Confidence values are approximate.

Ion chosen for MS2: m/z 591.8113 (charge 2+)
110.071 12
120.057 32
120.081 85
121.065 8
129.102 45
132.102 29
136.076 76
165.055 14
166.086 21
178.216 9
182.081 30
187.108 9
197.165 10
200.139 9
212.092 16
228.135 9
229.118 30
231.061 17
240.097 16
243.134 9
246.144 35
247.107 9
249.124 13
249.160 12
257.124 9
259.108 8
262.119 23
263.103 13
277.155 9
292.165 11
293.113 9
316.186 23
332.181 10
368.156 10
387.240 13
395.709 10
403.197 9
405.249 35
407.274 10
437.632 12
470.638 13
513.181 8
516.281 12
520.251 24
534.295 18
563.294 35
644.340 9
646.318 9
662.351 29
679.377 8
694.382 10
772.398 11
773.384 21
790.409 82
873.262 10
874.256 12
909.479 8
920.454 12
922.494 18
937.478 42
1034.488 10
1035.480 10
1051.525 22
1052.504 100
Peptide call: KYLEQQFNL
How sure: 99%
PTMs: none; Monoisotopic mass: 1181.6081 Da; Mass error: -0.0 ppm; Intensity explained: 52%; Cleavages seen: 7 of 8; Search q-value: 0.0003; Protein's organism: Homo sapiens; Precursor neutral mass: 1181.608 Da; Residues whose order the peaks leave open: K1-Y2
Explained peaks:
132.102 y1
246.144 y2
292.165 b2
405.249 b3
534.295 b4
662.351 b5
790.409 b6
395.709 b6^2
937.478 b7
1051.525 b8
228.135 y2-H2O
229.118 y2-NH3
387.240 b3-H2O
516.281 b4-H2O
644.340 b5-H2O
772.398 b6-H2O
773.384 b6-NH3
920.454 b7-NH3
1034.488 b8-NH3
909.479 a7
243.134 int(LE)
249.160 int(YL-CO)
257.124 int(QQ)
262.119 int(FN)
277.155 int(YL)
120.081 immonium F
136.076 immonium Y

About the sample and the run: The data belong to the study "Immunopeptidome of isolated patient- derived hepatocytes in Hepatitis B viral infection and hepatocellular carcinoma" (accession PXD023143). The origin of the sample is Homo sapiens. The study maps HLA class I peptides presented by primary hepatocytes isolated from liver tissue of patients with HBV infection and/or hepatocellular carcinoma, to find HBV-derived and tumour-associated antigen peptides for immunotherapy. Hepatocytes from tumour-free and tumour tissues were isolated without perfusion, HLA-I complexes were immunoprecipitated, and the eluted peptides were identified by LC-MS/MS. The sample: extract: HLA-I bound peptides (immunoprecipitation). Protease: none. The measurements used Orbitrap Fusion Lumos as the mass spectrometer and HCD for fragmentation.